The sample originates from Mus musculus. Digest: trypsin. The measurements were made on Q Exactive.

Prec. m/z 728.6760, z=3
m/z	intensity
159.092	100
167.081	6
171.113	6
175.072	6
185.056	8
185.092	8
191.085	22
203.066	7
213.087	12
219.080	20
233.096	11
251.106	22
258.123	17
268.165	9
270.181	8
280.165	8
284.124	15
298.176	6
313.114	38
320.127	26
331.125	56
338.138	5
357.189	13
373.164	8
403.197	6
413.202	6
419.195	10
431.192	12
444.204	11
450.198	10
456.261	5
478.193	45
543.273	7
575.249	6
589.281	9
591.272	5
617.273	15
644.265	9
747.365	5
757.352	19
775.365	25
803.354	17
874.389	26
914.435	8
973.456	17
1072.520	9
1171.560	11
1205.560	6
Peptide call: DSQFPSIPDAFWWAVVSMT
Posterior probability: 0.90
Modified residues: none; Molecular formula: C103H142N22O29S; Calculated mass: 2183.0034 Da; Error: +1.3 ppm; Share of listed intensity explained: 85%; Backbone bonds with an ion: 7 of 18; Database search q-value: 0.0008; Protein: Potassium voltage-gated channel subfamily A member 2 (Kcna2, P63141); Location: 355-373; Protein's organism: Mus musculus; Precursor neutral mass: 2183.006 Da; Order taken from the database: D1-S2, S6-I7, P8-V16, M18-T19
Peak labels: [(251.11, "y(2)"), (338.14, "y(3)"), (203.07, "b(2)"), (331.13, "b(3)"), (478.19, "b(4)"), (575.25, "b(5)"), (775.37, "b(7)"), (233.10, "y(2)-H2O"), (320.13, "y(3)-H2O"), (419.20, "y(4)-H2O"), (185.06, "b(2)-H2O"), (313.11, "b(3)-H2O"), (644.27, "b(6)-H2O"), (757.35, "b(7)-H2O"), (175.07, "a(2)"), (450.20, "a(4)"), (747.37, "a(7)"), (167.08, "int. PS-H2O"), (171.11, "int. AV"), (185.09, "int. PS"), (191.09, "int. SM-CO"), (213.09, "int. PD"), (219.08, "int. SM"), (258.12, "int. WA"), (270.18, "int. AVV"), (280.17, "int. PSI-H2O"), (284.12, "int. PDA"), (298.18, "int. PSI"), (373.16, "int. WW"), (413.20, "int. SIPD"), (431.19, "int. PDAF"), (444.20, "int. WWA"), (456.26, "int. WAVV"), (543.27, "int. WWAV"), (591.27, "int. AFWW"), (617.27, "int. PDAFW"), (803.35, "int. PDAFWW"), (159.09, "imm. W")]